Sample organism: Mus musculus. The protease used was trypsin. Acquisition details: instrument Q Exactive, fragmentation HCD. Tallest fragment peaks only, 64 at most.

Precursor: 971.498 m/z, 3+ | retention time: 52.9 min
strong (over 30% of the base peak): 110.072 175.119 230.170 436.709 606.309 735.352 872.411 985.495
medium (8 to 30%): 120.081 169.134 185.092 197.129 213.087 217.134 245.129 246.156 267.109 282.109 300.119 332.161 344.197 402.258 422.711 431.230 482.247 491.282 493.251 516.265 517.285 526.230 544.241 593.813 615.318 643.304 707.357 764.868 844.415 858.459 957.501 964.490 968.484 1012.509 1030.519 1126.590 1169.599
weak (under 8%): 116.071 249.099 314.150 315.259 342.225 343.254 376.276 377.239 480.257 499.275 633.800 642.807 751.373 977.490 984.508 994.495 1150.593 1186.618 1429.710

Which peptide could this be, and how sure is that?
(+229.16)-FNDEHIPDSPFVVPVASLSDDARR, probability 99%

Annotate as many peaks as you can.
110.07: Imm-H, 120.08: Imm-F, 169.13: int(VP-CO), 175.12: y(1), 185.09: int(SP), 197.13: int(VP), 213.09: int(PD), 217.13: int(PF-CO), 230.17: cleaved tag, 245.13: int(PF), 249.10: int(EH-H2O), 267.11: int(EH), 282.11: int(PDS-H2O), 300.12: int(PDS), 314.15: int(SPF-H2O), 332.16: int(SPF), 344.20: int(PFV), 377.24: b(1), 402.26: y(3), 431.23: int(SPFV), 436.71: b(5)(2+), 491.28: b(2), 493.25: b(6)(2+), 499.28: y(4)-H2O, 517.29: y(4), 544.24: int(PDSPF), 593.81: y(11)(2+), 606.31: b(3), 633.80: b(9)-H2O(2+), 642.81: b(9)(2+), 643.30: b(9)(2+)+i, 707.36: a(4), 735.35: b(4), 764.87: b(11)(2+), 844.42: a(5), 858.46: y(16)(2+), 872.41: b(5), 957.50: a(6), 964.49: y(18)(2+), 985.50: b(6), 1169.60: y(11)-NH3, 1186.62: y(11)